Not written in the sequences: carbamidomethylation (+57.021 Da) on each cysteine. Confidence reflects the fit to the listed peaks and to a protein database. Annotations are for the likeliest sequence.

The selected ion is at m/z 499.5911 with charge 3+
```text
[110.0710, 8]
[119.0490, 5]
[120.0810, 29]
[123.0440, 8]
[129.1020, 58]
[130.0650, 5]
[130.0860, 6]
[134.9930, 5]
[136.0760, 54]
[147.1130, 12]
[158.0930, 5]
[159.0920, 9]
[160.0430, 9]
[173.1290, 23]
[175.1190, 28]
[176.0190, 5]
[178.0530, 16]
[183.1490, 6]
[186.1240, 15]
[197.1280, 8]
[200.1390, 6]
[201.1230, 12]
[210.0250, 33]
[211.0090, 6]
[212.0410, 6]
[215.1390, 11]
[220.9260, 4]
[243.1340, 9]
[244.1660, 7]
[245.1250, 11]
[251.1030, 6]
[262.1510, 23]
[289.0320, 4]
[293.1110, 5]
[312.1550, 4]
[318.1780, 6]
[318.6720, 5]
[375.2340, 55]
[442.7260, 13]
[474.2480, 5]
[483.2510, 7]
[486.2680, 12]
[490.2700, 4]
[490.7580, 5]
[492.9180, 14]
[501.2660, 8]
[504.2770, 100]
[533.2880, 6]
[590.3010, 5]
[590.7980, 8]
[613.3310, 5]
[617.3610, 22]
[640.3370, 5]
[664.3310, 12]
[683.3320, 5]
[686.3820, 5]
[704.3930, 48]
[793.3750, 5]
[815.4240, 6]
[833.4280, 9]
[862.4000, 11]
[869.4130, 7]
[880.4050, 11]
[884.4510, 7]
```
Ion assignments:
  175.1190 y1 +R
  262.1510 y2 +S
  375.2340 y3 +L
  504.2770 y4 +E
  617.3610 y5 +L
  704.3930 y6 +S
  833.4280 y7 +E
  186.1240 b2 +GK
  501.2660 b5 +LN(+0.98)S
  664.3310 b6 +Y
  793.3750 b7 +E
  880.4050 b8 +S
  158.0930 y1-NH3
  245.1250 y2-NH3
  486.2680 y4-H2O
  686.3820 y6-H2O
  815.4240 y7-H2O
  483.2510 b5-H2O
  862.4000 b8-H2O
  173.1290 int(SL-CO)
  201.1230 int(SL)
  215.1390 int(LE-CO)
  243.1340 int(LE)
  251.1030 int(SY)
  293.1110 int(YE)
  136.0760 Imm-Y
ID: GKLN(+0.98)SYESLELSR
Confidence in the match: 95%
Elemental formula: C64H105N17O24 | Monoisotopic mass: 1495.7518 Da | Bond coverage: 9 of 12 | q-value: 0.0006

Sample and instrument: This sample is of Arabidopsis thaliana origin. enzyme=trypsin.